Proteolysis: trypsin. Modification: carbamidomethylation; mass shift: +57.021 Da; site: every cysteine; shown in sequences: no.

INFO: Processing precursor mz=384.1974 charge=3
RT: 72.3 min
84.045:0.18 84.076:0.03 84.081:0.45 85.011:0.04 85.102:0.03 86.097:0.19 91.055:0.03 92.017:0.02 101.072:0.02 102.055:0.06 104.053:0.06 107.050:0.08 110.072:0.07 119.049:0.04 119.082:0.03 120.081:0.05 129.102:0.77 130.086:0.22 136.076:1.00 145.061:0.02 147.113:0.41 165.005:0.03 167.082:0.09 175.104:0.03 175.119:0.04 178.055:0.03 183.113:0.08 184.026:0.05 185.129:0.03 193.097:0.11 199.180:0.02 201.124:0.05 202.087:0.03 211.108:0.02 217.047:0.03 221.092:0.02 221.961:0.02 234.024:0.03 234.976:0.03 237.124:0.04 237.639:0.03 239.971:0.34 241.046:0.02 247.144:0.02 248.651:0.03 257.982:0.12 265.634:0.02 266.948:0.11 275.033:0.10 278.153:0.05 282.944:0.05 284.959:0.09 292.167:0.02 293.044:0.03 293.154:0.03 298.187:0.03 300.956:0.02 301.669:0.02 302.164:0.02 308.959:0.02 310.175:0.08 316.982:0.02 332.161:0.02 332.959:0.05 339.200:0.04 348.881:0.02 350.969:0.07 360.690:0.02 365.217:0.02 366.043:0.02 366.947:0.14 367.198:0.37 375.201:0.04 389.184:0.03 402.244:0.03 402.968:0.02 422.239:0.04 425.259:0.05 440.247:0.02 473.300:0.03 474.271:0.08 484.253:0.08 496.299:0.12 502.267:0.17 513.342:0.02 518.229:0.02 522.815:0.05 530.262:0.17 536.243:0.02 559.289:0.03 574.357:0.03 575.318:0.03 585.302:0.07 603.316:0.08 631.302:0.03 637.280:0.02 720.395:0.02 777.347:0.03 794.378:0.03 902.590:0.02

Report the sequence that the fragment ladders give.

The 3+ precursor ion, m/z 384.1974, has neutral mass 1149.570 Da.

For the y series, read from the C-terminus and start from water plus a proton (19.018):
y1 147.113: +128.095 = K
y2 310.175: +163.062 = Y
y3 367.198: +57.023 = G
y4 530.262: +163.064 = Y
y5 631.302: +101.040 = T
y6 794.378: +163.076 = Y
Remaining mass between the last y ion and MH+: 356.20 = an unread stretch

Putting the steps together: <356.20>YTYGYK. This is not a full sequence.

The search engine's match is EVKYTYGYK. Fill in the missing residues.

356.20: EVK, 356.206 by calculation
Calculated mass 1149.571 Da; observed 1149.570 Da.

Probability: 99%
Fragment ions: 147.113 is y1, 310.175 is y2, 367.198 is y3, 530.262 is y4, 265.634 is y4²⁺, 631.302 is y5, 794.378 is y6, 129.102 is y1-H2O, 130.086 is y1-NH3, 292.167 is y2-H2O, 293.154 is y2-NH3, 777.347 is y6-NH3, 211.108 is b2-H2O, 339.200 is b3-H2O, 502.267 is b4-H2O, 603.316 is b5-H2O, 302.164 is b5-H2O²⁺, 102.055 is a1, 201.124 is a2, 84.045 is E-H2O immonium, 84.081 is K-NH3 immonium, 136.076 is Y immonium